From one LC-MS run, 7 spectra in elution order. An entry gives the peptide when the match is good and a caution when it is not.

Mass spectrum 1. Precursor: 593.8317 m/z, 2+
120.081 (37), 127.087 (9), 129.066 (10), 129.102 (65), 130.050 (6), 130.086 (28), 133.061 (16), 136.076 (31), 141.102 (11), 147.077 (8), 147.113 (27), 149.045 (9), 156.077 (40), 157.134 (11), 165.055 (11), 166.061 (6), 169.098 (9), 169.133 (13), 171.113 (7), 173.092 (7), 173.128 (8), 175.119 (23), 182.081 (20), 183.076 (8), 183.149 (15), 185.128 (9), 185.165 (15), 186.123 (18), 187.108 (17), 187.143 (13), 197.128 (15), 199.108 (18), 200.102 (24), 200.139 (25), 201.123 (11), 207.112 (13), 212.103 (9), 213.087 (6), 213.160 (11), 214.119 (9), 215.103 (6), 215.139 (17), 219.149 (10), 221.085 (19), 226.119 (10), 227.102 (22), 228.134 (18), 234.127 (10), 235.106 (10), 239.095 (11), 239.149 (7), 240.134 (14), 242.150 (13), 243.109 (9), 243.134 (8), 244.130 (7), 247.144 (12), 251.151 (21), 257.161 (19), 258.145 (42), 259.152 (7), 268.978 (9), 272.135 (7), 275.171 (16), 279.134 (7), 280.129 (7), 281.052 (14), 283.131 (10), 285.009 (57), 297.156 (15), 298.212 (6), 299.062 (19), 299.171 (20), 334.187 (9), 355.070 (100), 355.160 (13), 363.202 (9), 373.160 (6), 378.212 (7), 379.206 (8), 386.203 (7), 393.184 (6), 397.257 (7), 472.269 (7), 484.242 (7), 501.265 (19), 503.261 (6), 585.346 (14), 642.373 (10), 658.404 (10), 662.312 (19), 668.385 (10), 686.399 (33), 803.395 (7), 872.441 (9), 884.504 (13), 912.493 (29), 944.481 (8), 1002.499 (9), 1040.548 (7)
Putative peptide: RFPALTPEQK, confident, 99%
Modified residues: none | Protein: Fructose-bisphosphate aldolase B (Aldob, Q91Y97) | Taxon: Mus musculus | Order not fixed by the main ion series: R1-A4, P7-E8
Assignments: 129.10 (y1-H2O) | 258.15 (y2-NH3) | 120.08 (immonium F) | 686.40 (b6) | 912.49 (b8) | 130.09 (y1-NH3) | 147.11 (y1) | 501.27 (y4) | 257.16 (y2-H2O) | 275.17 (y2) | 585.35 (b5) | 884.50 (a8) | 668.39 (b6-H2O) | 658.40 (a6) | 1040.55 (b9) | 472.27 (b4) | 386.20 (y3-H2O) | 484.24 (y4-NH3)

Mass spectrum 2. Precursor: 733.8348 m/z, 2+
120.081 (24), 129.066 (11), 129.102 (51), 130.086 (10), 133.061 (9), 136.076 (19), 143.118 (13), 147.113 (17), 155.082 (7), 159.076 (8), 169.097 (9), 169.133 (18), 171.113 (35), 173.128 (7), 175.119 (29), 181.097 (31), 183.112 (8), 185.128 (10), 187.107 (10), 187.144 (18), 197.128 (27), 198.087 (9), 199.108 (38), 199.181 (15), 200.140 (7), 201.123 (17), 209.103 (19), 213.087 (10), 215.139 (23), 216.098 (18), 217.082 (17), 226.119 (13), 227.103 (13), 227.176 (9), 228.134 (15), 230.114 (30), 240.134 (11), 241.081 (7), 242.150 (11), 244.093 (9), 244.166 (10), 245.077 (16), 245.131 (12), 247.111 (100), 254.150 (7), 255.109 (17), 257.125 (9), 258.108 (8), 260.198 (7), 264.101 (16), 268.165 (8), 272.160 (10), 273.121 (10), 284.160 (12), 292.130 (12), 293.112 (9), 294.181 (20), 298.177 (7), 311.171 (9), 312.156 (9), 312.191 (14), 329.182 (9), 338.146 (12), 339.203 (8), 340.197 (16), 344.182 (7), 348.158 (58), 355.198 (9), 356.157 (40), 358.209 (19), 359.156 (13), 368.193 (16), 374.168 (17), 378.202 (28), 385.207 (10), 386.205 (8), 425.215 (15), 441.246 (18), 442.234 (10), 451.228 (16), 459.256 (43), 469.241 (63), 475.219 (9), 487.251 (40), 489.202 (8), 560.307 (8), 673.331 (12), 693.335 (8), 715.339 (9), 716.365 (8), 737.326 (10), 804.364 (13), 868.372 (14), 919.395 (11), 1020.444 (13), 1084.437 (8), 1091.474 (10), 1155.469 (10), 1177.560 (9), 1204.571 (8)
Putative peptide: PTLATDMGTM(+15.99)QER, likely, 70% or PTLATDM(+15.99)GTMQER, unlikely, 5%
Localization is not certain.
Assignments under the best match: 199.11 (b2) | 171.11 (a2) | 181.10 (b2-H2O) | 175.12 (y1) | 294.18 (b3-H2O) | 312.19 (b3) | 868.37 (y7) | 1020.44 (y9-CH4SO) | 804.36 (y7-CH4SO) | 673.33 (y6-CH4SO) | 919.40 (y8-CH4SO) | 1155.47 (y10) | 737.33 (y6) | 1091.47 (y10-CH4SO) | 1204.57 (y11-CH4SO) | 1084.44 (y9)

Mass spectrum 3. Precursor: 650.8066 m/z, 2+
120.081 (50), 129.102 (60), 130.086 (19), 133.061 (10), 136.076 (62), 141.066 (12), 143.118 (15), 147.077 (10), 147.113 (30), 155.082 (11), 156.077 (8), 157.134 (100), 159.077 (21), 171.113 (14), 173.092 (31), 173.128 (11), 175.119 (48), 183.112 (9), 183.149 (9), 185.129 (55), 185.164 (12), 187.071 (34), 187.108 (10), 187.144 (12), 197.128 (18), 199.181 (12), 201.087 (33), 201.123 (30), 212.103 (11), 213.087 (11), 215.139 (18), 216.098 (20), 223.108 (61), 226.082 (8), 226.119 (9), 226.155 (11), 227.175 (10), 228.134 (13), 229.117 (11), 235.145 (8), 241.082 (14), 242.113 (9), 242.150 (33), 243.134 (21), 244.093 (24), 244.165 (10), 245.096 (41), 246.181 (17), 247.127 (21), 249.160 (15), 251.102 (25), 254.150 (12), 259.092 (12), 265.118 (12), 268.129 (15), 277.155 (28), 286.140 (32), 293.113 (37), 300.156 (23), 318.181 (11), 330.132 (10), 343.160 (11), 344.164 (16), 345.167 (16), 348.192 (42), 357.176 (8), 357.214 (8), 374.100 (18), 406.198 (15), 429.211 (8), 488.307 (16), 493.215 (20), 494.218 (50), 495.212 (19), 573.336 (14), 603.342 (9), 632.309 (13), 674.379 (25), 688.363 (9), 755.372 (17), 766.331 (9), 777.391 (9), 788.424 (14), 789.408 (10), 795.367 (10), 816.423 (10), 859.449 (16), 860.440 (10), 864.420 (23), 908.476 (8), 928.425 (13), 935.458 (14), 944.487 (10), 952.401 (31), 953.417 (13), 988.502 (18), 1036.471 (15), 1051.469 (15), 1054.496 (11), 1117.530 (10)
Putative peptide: KGADIM(+15.99)YTGTLD, unlikely, 30%
Assignments: 136.08 (immonium Y) | 247.13 (y2) | 1036.47 (b10-H2O) | 632.31 (b6) | 1054.50 (b10) | 229.12 (y2-H2O) | 795.37 (b7)

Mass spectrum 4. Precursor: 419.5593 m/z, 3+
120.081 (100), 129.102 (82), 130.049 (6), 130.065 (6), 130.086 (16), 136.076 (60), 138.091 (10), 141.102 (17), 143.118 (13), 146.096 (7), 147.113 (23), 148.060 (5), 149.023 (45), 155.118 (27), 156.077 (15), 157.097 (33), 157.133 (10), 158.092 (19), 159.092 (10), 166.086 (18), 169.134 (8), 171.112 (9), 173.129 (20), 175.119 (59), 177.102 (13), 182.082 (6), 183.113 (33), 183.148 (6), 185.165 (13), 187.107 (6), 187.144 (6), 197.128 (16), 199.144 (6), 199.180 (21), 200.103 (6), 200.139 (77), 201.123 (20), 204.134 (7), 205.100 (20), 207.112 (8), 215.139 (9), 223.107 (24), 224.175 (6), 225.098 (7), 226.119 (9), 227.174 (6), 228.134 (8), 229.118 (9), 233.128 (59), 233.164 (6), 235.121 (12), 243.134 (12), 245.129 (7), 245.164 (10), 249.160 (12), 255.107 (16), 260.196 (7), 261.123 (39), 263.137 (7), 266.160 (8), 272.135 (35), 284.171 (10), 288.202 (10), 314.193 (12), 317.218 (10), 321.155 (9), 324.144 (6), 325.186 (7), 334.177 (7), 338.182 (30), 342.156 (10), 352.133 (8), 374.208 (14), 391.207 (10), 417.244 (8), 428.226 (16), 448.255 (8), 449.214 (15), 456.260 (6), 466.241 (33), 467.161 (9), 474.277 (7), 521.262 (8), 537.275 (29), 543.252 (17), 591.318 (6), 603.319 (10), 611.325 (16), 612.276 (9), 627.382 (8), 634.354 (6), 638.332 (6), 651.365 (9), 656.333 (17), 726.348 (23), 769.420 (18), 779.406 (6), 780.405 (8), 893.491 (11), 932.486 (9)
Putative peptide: NLPYLIDGSHK, confident, 98%
Modified residues: none | Order not fixed by the main ion series: N1-L2, G8-S9
Assignments: 129.10 (y1-H2O) | 200.14 (a2) | 136.08 (immonium Y) | 147.11 (y1) | 769.42 (y7) | 656.33 (y6) | 543.25 (y5) | 428.23 (y4) | 130.09 (y1-NH3) | 177.10 (y3-H2O++) | 284.17 (y2) | 932.49 (y8) | 266.16 (y2-H2O) | 228.13 (b2) | 325.19 (b3) | 638.33 (y6-H2O)

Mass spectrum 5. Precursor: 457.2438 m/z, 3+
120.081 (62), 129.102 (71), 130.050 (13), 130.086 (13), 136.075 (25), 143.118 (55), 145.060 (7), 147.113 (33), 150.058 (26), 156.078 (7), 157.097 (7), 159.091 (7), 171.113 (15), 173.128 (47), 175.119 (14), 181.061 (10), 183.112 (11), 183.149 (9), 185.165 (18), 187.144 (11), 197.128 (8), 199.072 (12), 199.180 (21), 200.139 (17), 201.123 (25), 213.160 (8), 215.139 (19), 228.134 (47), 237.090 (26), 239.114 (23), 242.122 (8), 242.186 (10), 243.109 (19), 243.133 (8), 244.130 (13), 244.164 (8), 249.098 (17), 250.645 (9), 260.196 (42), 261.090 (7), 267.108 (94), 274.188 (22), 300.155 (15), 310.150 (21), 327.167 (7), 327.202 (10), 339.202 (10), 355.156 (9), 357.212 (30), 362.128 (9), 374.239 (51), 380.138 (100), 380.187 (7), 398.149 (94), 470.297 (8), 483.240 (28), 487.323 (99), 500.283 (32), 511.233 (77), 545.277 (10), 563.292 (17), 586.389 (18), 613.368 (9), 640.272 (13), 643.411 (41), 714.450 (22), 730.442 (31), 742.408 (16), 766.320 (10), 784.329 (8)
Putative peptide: HEMIESGVINLK, confident, 99%
Modified residues: none | Protein: ATP synthase F(1) complex catalytic subunit beta, mitochondrial (Atp5f1b, P56480) | Taxon: Mus musculus | Order not fixed by the main ion series: H1-E2
Assignments: 380.14 (b3-H2O) | 487.32 (y4) | 267.11 (b2) | 398.15 (b3) | 511.23 (b4) | 129.10 (y1-H2O) | 374.24 (y3) | 228.13 (internal IN) | 260.20 (y2) | 643.41 (y6) | 147.11 (y1) | 730.44 (y7) | 357.21 (y3-NH3) | 483.24 (a4) | 239.11 (a2) | 215.14 (internal IE-CO) | 586.39 (y5) | 185.17 (internal VI-CO) | 200.14 (internal IN-CO) | 249.10 (b2-H2O) | 130.09 (y1-NH3) | 244.13 (internal SGV) | 640.27 (b5) | 327.20 (internal VIN) | 242.19 (y2-H2O) | 766.32 (b7-H2O) | 243.13 (internal IE) | 784.33 (b7) | 470.30 (y4-NH3) | 244.16 (y4++) | 213.16 (internal VI) | 261.09 (internal EM) | 145.06 (internal SG) | 157.10 (internal GV)

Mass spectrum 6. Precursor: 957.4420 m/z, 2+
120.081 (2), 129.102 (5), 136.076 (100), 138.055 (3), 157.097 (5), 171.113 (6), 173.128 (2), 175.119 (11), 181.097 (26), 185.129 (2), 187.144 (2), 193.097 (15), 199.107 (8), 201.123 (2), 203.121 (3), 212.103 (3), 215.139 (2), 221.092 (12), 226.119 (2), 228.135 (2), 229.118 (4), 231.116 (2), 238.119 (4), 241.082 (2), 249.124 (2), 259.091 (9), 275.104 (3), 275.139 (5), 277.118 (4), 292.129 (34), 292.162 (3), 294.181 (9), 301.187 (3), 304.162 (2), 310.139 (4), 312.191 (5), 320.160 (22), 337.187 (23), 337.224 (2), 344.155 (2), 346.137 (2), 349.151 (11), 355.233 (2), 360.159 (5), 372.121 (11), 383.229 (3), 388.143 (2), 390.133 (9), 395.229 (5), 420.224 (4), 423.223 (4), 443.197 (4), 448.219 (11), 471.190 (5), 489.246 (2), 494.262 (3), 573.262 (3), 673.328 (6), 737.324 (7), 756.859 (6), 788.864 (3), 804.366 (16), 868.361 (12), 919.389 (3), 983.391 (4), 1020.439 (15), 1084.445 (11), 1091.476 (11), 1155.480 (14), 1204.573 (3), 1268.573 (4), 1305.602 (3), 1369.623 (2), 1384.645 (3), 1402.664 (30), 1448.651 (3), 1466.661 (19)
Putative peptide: VGYQPTLATDMGTM(+15.99)QER, probable, 95%
Modified residues: oxidation on M14 | Protein: ATP synthase F(1) complex catalytic subunit beta, mitochondrial (Atp5f1b, P56480) | Taxon: Mus musculus | Order not fixed by the main ion series: V1-G2, G12-Q15
Assignments: 136.08 (immonium Y) | 1402.66 (y13-CH4SO) | 320.16 (b3) | 1466.66 (y13) | 804.37 (y7-CH4SO) | 1020.44 (y9-CH4SO) | 1155.48 (y10) | 868.36 (y7) | 349.15 (internal GYQ) | 448.22 (b4) | 1091.48 (y10-CH4SO) | 175.12 (y1) | 1084.45 (y9) | 294.18 (internal PTL-H2O) | 737.32 (y6) | 673.33 (y6-CH4SO) | 312.19 (internal PTL) | 157.10 (b2) | 129.10 (a2) | 983.39 (y8) | 1268.57 (y11) | 420.22 (a4) | 383.23 (internal PTLA) | 788.86 (y14-H2O++) | 1305.60 (y12-CH4SO) | 292.16 (a3) | 919.39 (y8-CH4SO) | 1448.65 (y13-H2O) | 1369.62 (y12) | 304.16 (y2)

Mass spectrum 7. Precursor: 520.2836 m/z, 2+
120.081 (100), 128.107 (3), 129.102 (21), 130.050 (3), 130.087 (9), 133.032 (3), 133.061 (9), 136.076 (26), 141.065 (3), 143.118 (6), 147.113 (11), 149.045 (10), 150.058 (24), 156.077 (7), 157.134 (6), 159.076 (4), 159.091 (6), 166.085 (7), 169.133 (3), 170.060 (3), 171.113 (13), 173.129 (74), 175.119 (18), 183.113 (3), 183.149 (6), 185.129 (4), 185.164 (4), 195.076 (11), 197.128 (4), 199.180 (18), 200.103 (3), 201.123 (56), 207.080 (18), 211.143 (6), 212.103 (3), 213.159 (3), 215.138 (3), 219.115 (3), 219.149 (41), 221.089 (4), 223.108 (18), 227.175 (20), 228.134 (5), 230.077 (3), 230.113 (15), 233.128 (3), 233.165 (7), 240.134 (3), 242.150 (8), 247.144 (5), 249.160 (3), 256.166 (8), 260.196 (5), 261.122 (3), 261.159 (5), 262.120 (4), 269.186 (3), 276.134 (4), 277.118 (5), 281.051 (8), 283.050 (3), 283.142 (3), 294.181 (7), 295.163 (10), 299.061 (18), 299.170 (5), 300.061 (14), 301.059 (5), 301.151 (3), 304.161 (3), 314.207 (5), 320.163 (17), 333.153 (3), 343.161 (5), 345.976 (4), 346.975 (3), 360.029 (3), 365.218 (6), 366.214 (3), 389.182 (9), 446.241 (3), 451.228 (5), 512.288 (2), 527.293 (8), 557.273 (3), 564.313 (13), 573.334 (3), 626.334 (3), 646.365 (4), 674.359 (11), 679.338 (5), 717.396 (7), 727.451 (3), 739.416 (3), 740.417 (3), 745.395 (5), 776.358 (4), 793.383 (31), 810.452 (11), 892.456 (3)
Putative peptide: TQALNFAFK, probable, 95%
Modified residues: none | Order not fixed by the main ion series: T1-Q2
Assignments: 120.08 (immonium F) | 129.10 (y1-H2O) | 230.11 (b2) | 147.11 (y1) | 810.45 (y7) | 130.09 (y1-NH3) | 294.18 (y2) | 365.22 (y3) | 301.15 (b3) | 626.33 (y5) | 212.10 (b2-H2O) | 739.42 (y6) | 283.14 (b3-H2O) | 512.29 (y4)

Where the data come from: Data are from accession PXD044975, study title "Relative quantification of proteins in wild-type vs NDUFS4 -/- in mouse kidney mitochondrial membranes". Biological source: Mus musculus. Sample conditions: material: kidney mitochondrial membranes; genotype: Ndufs4 knockout (-/-); health: Leigh syndrome model; time: age 4-5 weeks. Digested with trypsin. Fragment spectra were generated by HCD and measured on Q Exactive HF.